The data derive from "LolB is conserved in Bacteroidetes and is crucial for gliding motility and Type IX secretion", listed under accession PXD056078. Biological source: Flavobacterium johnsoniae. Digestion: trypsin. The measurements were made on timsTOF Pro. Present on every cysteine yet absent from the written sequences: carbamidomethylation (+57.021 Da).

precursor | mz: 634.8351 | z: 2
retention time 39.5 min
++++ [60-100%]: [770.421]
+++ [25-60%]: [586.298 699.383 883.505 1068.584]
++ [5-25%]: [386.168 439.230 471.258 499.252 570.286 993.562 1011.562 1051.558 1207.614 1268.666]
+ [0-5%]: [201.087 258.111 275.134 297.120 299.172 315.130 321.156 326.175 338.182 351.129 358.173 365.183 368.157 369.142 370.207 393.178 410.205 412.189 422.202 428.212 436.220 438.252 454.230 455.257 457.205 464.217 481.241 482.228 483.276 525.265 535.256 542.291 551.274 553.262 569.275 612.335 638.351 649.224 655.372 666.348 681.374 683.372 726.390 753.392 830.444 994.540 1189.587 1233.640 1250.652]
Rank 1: AEGQIALFTYR
Assignment confidence: 99%
PTMs: none
Chemical formula: C58H89N15O17
Calculated mass: 1267.6561 Da
Intensity explained: 86%
Protein: Small ribosomal subunit protein uS15 (rpsO, A5FJZ2)
Location: 24-34
Organism: Flavobacterium johnsoniae
Neutral mass: 1267.656 Da
Ion assignments: 201.087 -> b2, 258.111 -> b3, 297.120 -> int. EGQ-H2O, 299.172 -> int. GQI, 315.130 -> int. EGQ, 321.156 -> y2-NH3, 338.182 -> y2, 358.173 -> a4, 368.157 -> b4-H2O, 369.142 -> b4-NH3, 370.207 -> int. GQIA, 386.168 -> b4, 412.189 -> int. FTY, 422.202 -> y3-NH3, 428.212 -> int. EGQI, 439.230 -> y3, 471.258 -> a5, 481.241 -> b5-H2O, 482.228 -> b5-NH3, 499.252 -> b5, 542.291 -> a6, 553.262 -> b6-NH3, 569.275 -> y4-NH3, 570.286 -> b6, 586.298 -> y4, 666.348 -> b7-NH3, 681.374 -> y5-H2O, 683.372 -> b7, 699.383 -> y5, 753.392 -> y6-NH3, 770.421 -> y6, 830.444 -> b8, 883.505 -> y7, 994.540 -> y8-NH3, 1011.562 -> y8, 1051.558 -> y9-NH3, 1068.584 -> y9, 1268.666 -> parent